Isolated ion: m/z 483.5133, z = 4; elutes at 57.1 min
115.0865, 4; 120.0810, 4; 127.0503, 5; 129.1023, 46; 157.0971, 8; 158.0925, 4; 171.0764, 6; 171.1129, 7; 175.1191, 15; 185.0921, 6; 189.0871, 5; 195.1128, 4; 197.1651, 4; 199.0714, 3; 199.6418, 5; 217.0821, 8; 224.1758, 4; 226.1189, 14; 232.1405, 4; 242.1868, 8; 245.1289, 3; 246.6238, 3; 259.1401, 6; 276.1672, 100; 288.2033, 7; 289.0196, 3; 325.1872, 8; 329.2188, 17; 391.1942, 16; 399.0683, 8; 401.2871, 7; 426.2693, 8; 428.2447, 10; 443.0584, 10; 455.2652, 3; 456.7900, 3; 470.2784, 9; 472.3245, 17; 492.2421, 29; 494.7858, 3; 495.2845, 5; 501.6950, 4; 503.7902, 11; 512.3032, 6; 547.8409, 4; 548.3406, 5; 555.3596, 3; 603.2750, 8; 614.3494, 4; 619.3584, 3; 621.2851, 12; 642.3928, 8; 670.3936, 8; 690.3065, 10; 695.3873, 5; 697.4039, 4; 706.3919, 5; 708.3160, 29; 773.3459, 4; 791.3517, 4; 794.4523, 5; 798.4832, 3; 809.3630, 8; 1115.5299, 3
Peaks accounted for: {"175.12": "y1 +R", "276.17": "y2 +T", "391.19": "y3 +D", "492.24": "y4 +T", "246.62": "y4^2", "621.29": "y5 +E", "708.32": "y6 +S", "809.36": "y7 +T", "242.19": "b2 +KL", "329.22": "b3 +S", "426.27": "b4 +P", "670.39": "b6 +PF", "798.48": "b7 +K", "512.30": "b9^2 +PQ", "158.09": "y1-NH3", "259.14": "y2-NH3", "603.28": "y5-H2O", "690.31": "y6-H2O", "791.35": "y7-H2O", "1115.53": "y10-H2O", "224.18": "b2-H2O", "503.79": "b9-NH3^2", "157.10": "internal SP-CO", "171.08": "internal TS-H2O", "185.09": "internal SP", "189.09": "internal TS", "195.11": "internal PP", "199.07": "internal SE-H2O", "217.08": "internal SE", "226.12": "internal PQ", "245.13": "internal PF", "325.19": "internal PQV", "470.28": "internal PPFK", "695.39": "internal PPFKPQ", "697.40": "internal PFKPQV", "120.08": "Imm-F"}
Ranking:
1. KLSPPFKPQVTSETDTR (confidence 99%)
Modified residues: none
Monoisotopic mass: 1930.0160 Da
Share of listed intensity explained: 67%
Bonds covered: 13 of 16
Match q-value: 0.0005
Source protein: RAC-alpha serine/threonine-protein kinase (AKT1, P31749)
Protein positions: 420-436
Organism: Homo sapiens
Observed mass: 1930.024 Da

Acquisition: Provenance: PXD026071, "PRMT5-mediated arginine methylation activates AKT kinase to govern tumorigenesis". Sample from Homo sapiens. Sample conditions: strain: HEK293T; material: cells; genotype: HA-AKT1 overexpression; time: 48 h post transfection; extract: HA immunoprecipitation, AKT1 gel band. The peptides come from proteins digested with trypsin. Tandem mass spectra were obtained on Orbitrap Fusion Lumos by means of HCD fragmentation.